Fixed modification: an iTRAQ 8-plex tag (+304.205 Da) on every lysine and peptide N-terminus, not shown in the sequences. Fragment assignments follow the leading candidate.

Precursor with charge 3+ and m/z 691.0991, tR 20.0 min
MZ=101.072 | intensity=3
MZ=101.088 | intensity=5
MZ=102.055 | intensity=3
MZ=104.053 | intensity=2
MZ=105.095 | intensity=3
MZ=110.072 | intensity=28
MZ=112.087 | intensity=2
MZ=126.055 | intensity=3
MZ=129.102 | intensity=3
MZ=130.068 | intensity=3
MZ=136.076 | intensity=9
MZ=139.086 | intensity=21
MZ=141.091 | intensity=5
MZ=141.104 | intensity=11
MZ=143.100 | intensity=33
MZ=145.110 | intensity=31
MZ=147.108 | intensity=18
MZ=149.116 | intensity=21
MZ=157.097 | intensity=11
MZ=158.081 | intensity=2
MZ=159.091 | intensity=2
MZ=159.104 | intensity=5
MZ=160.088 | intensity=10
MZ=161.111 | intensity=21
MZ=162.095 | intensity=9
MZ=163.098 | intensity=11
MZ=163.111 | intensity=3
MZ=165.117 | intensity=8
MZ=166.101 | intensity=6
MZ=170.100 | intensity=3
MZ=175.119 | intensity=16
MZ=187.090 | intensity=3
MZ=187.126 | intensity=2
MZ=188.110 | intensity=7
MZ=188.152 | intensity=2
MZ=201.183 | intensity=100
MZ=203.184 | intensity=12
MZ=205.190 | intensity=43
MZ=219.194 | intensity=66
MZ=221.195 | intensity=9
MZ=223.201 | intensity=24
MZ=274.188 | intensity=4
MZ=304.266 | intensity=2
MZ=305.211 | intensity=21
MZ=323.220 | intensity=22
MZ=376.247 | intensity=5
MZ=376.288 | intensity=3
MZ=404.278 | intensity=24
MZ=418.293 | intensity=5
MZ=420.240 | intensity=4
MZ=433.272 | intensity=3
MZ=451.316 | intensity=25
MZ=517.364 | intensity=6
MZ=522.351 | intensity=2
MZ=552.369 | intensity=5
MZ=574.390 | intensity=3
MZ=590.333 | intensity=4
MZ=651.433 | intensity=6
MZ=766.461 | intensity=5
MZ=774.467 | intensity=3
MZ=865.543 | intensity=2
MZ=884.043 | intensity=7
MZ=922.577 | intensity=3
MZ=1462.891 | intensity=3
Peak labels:
mz,ion
102.06,immonium E
305.21,tag ion
376.29,a1
404.28,b1
433.27,y5^2+
451.32,y1
517.36,b2
552.37,y2
574.39,b3
651.43,y3
766.46,y4
774.47,b5
865.54,y5
Rank 1: VLGAEKVDVTK
Reliability: 90%
Modified residues: only the fixed ones; Molecular formula: C72[13C]21H163N22[15N]3O26; Mass error: -3.0 ppm; Explained intensity: 15%; Backbone bonds with an ion: 9 of 10; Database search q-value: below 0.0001; Protein match: H15 domain-containing protein (A0A3Q1EXB5); Location: 28-38; Taxon: Acanthochromis polyacanthus; Precursor neutral mass: 2070.275 Da; Order taken from the database: A4-E5

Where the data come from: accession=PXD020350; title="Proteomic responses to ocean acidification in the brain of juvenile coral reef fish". Sample organism: Acanthochromis polyacanthus. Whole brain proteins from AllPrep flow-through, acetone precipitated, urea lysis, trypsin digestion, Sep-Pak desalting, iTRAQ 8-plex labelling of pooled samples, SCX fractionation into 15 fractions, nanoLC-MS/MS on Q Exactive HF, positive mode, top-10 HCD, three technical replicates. Conditions of this sample: material: whole brain; time: juvenile, 5 weeks old; extract: protein, tryptic peptides, SCX fractionated; mixed channels: control and elevated CO2 (short-term, long-term, inter-generational) for sensitive and tolerant parental phenotypes. Proteolysis was carried out with trypsin. Acquired on Q Exactive HF.